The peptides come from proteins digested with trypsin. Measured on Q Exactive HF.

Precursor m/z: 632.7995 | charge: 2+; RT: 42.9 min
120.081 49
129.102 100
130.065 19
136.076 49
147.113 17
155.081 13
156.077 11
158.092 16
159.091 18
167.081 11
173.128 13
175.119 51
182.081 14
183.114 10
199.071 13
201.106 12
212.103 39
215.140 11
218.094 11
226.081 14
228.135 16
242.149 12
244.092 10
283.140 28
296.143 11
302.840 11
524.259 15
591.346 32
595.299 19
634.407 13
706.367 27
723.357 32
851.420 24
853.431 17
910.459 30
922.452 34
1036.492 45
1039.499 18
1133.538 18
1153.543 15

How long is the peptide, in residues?
A total of 10 residues.

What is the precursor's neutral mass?
Using (m/z − 1.00728) × 2, the mass is 1263.584 Da.

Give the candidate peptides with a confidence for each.
* MPNAQQAYWR (0.99)

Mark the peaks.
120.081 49 none
129.102 100 none
130.065 19 none
136.076 49 Y immonium
147.113 17 none
155.081 13 none
156.077 11 none
158.092 16 y1-17
159.091 18 W immonium
167.081 11 none
173.128 13 none
175.119 51 y1
182.081 14 none
183.114 10 none
199.071 13 none
201.106 12 a2
212.103 39 none
215.140 11 none
218.094 11 none
226.081 14 none
228.135 16 none
242.149 12 none
244.092 10 none
283.140 28 int PNA
296.143 11 none
302.840 11 none
524.259 15 y3
591.346 32 none
595.299 19 y4
634.407 13 none
706.367 27 none
723.357 32 y5
851.420 24 y6
853.431 17 none
910.459 30 none
922.452 34 y7
1036.492 45 y8
1039.499 18 none
1133.538 18 y9
1153.543 15 none

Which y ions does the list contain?
y1, y3, y4, y5, y6, y7, y8 and y9.